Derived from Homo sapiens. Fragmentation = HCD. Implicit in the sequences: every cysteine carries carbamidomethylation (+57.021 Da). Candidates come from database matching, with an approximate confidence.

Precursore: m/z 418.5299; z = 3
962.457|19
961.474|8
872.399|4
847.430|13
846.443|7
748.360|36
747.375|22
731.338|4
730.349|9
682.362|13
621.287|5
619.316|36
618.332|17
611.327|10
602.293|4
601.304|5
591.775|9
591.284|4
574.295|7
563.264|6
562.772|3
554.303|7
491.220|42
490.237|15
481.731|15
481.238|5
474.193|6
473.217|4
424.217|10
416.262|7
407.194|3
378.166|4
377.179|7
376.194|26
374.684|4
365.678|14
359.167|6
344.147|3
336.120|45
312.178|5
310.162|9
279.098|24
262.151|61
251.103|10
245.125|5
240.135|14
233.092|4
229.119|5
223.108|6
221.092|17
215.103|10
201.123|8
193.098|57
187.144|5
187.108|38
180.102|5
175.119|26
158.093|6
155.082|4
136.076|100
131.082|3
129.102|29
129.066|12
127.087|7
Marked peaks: 175.119 is y1; 262.151 is y2; 377.179 is y3; 491.220 is y4; 619.316 is y5; 310.162 is y5²⁺; 748.360 is y6; 374.684 is y6²⁺; 847.430 is y7; 424.217 is y7²⁺; 962.457 is y8; 481.731 is y8²⁺; 563.264 is y9²⁺; 591.775 is y10²⁺; 129.066 is b2; 158.093 is y1-NH3; 245.125 is y2-NH3; 359.167 is y3-H2O; 473.217 is y4-H2O; 474.193 is y4-NH3; 601.304 is y5-H2O; 602.293 is y5-NH3; 730.349 is y6-H2O; 731.338 is y6-NH3; 365.678 is y6-H2O²⁺; 187.108 is internal DV-CO; 193.098 is internal GY-CO; 201.123 is internal VE-CO; 215.103 is internal DV; 221.092 is internal GY; 229.119 is internal VE; 251.103 is internal YD-CO; 279.098 is internal YD; 336.120 is internal GYD; 344.147 is internal DVE; 378.166 is internal YDV; 136.076 is imm(Y)
Top candidate: AGYDVEKNN[Deamidated]SR
Probability correct: 55%
Alternatives: AGYDVEKN[Deamidated]NSR 40%